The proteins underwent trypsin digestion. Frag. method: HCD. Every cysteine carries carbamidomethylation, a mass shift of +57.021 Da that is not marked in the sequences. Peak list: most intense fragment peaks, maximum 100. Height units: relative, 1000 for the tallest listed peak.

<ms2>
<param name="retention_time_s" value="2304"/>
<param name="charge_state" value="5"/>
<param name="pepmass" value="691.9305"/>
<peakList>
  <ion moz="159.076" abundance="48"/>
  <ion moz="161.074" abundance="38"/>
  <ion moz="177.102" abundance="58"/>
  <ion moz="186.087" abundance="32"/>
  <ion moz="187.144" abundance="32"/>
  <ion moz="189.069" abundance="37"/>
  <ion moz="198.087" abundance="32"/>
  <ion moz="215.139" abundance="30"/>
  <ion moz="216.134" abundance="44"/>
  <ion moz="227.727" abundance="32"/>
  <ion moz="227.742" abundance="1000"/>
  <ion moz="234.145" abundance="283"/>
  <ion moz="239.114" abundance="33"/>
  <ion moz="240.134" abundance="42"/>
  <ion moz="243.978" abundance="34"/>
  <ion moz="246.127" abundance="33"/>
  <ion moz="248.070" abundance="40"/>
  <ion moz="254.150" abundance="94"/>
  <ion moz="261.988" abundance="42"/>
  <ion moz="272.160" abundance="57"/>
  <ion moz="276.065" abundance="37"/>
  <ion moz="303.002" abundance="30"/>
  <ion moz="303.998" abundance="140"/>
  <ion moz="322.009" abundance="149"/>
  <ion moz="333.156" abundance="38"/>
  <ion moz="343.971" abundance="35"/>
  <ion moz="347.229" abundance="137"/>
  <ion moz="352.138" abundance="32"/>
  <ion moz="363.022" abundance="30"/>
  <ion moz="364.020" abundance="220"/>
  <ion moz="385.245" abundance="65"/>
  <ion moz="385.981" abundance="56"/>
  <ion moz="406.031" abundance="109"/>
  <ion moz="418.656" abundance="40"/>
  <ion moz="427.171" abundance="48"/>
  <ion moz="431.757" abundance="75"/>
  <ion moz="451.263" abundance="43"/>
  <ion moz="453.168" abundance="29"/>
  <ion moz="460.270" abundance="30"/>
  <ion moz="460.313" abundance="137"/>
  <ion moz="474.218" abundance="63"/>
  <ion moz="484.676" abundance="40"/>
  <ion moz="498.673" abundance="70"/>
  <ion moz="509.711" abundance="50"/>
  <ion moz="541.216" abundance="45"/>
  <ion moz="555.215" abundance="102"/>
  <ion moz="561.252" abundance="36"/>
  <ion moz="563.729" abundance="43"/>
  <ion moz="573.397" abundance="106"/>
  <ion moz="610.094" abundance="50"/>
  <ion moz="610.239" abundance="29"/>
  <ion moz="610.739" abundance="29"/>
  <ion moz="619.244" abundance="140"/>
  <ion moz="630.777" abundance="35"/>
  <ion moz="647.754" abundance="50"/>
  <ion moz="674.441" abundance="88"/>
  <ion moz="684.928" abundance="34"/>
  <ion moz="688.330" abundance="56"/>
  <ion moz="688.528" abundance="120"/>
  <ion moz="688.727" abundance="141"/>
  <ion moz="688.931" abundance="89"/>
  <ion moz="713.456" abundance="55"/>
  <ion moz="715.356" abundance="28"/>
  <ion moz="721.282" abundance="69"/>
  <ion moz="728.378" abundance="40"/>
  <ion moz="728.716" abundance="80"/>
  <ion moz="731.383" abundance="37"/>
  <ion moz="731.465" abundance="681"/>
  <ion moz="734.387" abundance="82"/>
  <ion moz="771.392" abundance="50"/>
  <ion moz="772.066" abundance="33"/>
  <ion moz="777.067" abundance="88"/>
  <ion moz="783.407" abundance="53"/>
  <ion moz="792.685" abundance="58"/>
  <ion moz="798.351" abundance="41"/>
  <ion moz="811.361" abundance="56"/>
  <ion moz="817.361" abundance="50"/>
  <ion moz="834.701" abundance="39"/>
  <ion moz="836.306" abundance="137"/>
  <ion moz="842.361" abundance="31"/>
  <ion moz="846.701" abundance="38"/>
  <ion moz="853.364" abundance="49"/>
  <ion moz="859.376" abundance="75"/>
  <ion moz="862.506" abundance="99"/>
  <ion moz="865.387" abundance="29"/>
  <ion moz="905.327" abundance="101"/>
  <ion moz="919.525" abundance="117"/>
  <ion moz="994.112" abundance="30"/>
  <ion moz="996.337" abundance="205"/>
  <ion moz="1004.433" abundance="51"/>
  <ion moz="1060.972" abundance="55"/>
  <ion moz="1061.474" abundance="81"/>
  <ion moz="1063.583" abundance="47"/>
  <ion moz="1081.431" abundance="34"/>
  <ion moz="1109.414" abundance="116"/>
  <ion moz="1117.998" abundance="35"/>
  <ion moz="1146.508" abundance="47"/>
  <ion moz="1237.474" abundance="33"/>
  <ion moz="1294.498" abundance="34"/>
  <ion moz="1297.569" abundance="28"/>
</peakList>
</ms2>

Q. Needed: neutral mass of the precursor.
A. Subtract 1.00728 from the m/z and multiply the result by 5: 3454.616 Da.

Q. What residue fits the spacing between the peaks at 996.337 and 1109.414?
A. A difference of 113.077 is observed; it matches leucine or isoleucine (L/I), residue mass 113.084.

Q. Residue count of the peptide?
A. 33 amino acid residues.

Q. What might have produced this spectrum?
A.
  KESESCDCLQGFQLTHSLGGGTGSGMGTLLISK (0.99)

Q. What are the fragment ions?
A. 234.145 (y2); 347.229 (y3); 460.313 (y4); 573.397 (y5); 674.441 (y6); 731.465 (y7); 862.506 (y8); 431.757 (y8^2); 919.525 (y9); 460.270 (y9^2); 1063.583 (y11); 474.218 (b4); 561.252 (b5); 721.282 (b6); 836.306 (b7); 418.656 (b7^2); 996.337 (b8); 498.673 (b8^2); 1109.414 (b9); 555.215 (b9^2); 1237.474 (b10); 619.244 (b10^2); 1294.498 (b11); 647.754 (b11^2); 1004.433 (b17^2); 1060.972 (b18^2); 1117.998 (b20^2); 1146.508 (b21^2); 798.351 (b22^3); 817.361 (b23^3); 1297.569 (b25^2); 865.387 (b25^3); 216.134 (y2-H2O); 713.456 (y7-H2O); 451.263 (y9-H2O^2); 240.134 (b2-H2O); 352.138 (b6-H2O^2); 610.239 (b10-H2O^2); 1081.431 (a9); 688.330 (precursor-H2O^5); 688.528 (precursor-NH3^5); 159.076 (int(GT)); 161.074 (int(GM-CO)); 186.087 (int(QG)); 187.144 (int(LT-CO)); 189.069 (int(GM)); 215.139 (int(LT)); 239.114 (int(TH)); 248.070 (int(SC)); 254.150 (int(GTL-H2O)); 272.160 (int(GTL)); 276.065 (int(CD)); 333.156 (int(QGF)); 385.245 (int(GTLL)); 610.739 (b10-H2O^2 isotope); 688.727 (precursor-NH3^5 isotope); 688.931 (precursor-NH3^5 2nd isotope); 1061.474 (b18^2 isotope)

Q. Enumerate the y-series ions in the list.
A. y2, y3, y4, y5, y6, y7, y8, y9 and y11.

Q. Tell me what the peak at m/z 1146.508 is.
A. The ion at m/z 1146.508 is b21^2, corresponding to the first 21 residues (KESESCDCLQGFQLTHSLGGG), charge 2+.

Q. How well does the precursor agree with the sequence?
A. Calculated m/z 691.9306 implies an error of -0.2 ppm.